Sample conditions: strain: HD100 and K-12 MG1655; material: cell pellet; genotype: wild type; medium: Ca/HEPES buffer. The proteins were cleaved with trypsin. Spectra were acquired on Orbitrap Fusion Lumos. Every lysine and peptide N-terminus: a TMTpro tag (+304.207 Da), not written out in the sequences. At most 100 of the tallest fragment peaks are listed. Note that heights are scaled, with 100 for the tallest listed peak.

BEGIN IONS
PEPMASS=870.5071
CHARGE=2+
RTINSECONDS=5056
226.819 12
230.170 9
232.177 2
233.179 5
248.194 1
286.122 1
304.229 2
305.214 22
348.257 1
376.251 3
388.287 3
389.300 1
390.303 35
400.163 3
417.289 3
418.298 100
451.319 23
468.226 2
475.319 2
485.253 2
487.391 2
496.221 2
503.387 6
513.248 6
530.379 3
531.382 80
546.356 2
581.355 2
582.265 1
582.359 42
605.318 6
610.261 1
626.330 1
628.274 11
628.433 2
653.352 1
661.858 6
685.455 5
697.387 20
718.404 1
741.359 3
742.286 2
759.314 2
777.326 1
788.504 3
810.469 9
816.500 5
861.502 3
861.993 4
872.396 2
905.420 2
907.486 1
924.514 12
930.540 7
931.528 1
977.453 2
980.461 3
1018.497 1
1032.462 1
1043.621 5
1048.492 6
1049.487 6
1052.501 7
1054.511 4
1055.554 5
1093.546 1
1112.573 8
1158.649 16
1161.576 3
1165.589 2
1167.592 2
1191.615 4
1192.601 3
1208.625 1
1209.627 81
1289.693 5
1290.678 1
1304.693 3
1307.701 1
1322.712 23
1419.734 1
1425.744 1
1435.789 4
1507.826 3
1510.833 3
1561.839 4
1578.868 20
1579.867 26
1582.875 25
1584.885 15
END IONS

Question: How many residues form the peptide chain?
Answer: Residues: 10.

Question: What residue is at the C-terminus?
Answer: Lysine (K).

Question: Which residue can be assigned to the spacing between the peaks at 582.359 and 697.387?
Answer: Observed 115.028, residue mass 115.027, matched to aspartate (D).

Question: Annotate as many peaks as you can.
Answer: 286.122 is int. PGM, 305.214 is tag ion, 390.303 is a1, 400.163 is int. PGMN, 418.298 is b1, 451.319 is y1, 503.387 is a2, 513.248 is int. PGMNL, 531.382 is b2, 582.359 is y2, 605.318 is y8²⁺, 628.274 is int. PGMNLD, 628.433 is b3, 653.352 is y9-NH3²⁺, 661.858 is y9²⁺, 685.455 is b4, 697.387 is y3, 788.504 is a5, 810.469 is y4, 816.500 is b5, 861.502 is precursor-H2O²⁺, 861.993 is precursor-NH3²⁺, 907.486 is y5-NH3, 924.514 is y5, 930.540 is b6, 1043.621 is b7, 1055.554 is y6, 1112.573 is y7, 1158.649 is b8, 1191.615 is y8-H2O, 1192.601 is y8-NH3, 1209.627 is y8, 1289.693 is b9, 1304.693 is y9-H2O, 1322.712 is y9

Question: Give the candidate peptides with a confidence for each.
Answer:
* ILPGMNLDMK (very strong, 99%)

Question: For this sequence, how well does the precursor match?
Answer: Calculated m/z: 870.5058; error: +1.5 ppm.